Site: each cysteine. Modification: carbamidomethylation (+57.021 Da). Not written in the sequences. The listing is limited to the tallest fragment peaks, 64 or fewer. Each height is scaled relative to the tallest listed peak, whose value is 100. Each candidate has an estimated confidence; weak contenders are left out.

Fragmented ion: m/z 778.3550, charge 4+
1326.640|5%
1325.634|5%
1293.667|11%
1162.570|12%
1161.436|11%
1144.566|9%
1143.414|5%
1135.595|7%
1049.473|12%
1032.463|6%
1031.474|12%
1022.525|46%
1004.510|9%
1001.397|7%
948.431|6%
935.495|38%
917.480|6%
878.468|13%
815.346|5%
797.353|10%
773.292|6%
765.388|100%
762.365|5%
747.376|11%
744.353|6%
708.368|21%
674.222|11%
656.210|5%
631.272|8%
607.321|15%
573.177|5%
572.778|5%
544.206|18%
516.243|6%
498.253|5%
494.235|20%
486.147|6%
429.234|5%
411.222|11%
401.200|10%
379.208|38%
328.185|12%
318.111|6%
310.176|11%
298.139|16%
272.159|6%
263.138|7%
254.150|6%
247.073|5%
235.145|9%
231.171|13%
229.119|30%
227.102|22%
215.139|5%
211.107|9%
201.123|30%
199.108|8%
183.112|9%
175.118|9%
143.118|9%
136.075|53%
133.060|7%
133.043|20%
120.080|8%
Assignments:
120.08  Imm-F
133.04  Imm-C(cam)
175.12  y1
199.11  int PE-CO
201.12  a2
211.11  b2-H2O
215.14  int TL
227.10  int PE
229.12  b2
247.07  int MD
254.15  int LGT-H2O
272.16  int LGT
298.14  int PEA
310.18  b3-H2O
318.11  int AMD
328.19  b3
379.21  y3
411.22  b4-H2O
429.23  b4
494.24  y4
498.25  b5-H2O
544.21  int PEAMD
607.32  y5
708.37  y6
747.38  y7-H2O
765.39  y7
878.47  y8
917.48  y9-H2O
935.50  y9
1001.40  b10
1004.51  y10-H2O
1022.53  y10
1135.60  y11
1143.41  b11-H2O
1161.44  b11
1293.67  y13
Top candidate: EVVTSEDGSD(-18.01)CPEAMDLGTLSGIGTLDGFR
P(correct): 15%
Other possibilities: EVVTSED(-18.01)GSDCPEAMDLGTLSGIGTLDGFR (15%); EVVTSEDGS(-18.01)DCPEAMDLGTLSGIGTLDGFR (15%); EVVTS(-18.01)EDGSDCPEAMDLGTLSGIGTLDGFR (10%)
Measured neutral mass: 3109.391 Da

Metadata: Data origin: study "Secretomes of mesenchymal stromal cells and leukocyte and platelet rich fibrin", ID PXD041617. Organism: Homo sapiens. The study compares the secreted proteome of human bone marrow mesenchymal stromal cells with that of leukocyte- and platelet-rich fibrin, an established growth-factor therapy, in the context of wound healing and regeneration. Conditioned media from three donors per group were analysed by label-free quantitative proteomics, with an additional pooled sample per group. Recorded for this sample: material: L-PRF conditioned medium; extract: conditioned medium, 3 kDa ultrafiltration. Protein digestion was performed with trypsin. MS/MS on LTQ Orbitrap Elite, fragmentation by HCD.